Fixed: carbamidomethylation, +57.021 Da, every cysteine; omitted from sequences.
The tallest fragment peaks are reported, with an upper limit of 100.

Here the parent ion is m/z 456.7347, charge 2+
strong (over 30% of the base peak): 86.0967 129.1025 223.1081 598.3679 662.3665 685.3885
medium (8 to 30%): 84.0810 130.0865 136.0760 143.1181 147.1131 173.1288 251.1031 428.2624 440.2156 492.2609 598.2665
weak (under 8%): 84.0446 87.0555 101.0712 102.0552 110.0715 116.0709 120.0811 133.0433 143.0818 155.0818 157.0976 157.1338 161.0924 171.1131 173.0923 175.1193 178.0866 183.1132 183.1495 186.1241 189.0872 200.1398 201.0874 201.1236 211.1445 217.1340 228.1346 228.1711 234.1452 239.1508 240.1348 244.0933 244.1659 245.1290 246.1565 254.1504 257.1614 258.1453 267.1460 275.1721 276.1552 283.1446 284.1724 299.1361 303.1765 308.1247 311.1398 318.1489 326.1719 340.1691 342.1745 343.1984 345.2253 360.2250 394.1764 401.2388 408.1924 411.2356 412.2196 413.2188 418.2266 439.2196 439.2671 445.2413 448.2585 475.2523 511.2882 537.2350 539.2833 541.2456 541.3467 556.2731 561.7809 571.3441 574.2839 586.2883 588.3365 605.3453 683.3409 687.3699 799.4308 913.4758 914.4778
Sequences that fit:
1. SYGIM(ox)VAR [99%]
Explained intensity: 41%
Cleavages seen: 7 of 7
Stretches of unproven order: none
Labelled peaks: y1 175.1193, y2 246.1565, y3 345.2253, y4 492.2609, y5 605.3453, y5^2 303.1765, y6 662.3665, y7^2 413.2188, b2 251.1031, b3 308.1247, y4-64 428.2624, y5-64 541.3467, y6-64 598.3679, a2 223.1081, internal GIM(ox) 318.1489, immonium L/I 86.0967, immonium Y 136.0760

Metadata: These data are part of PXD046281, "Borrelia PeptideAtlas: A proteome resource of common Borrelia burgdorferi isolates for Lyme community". Sample: Borreliella burgdorferi. Sample details: run type: fraction series; strain: B31-5A4; extract: total proteome, high pH reversed-phase fractionation; fraction: fraction 12.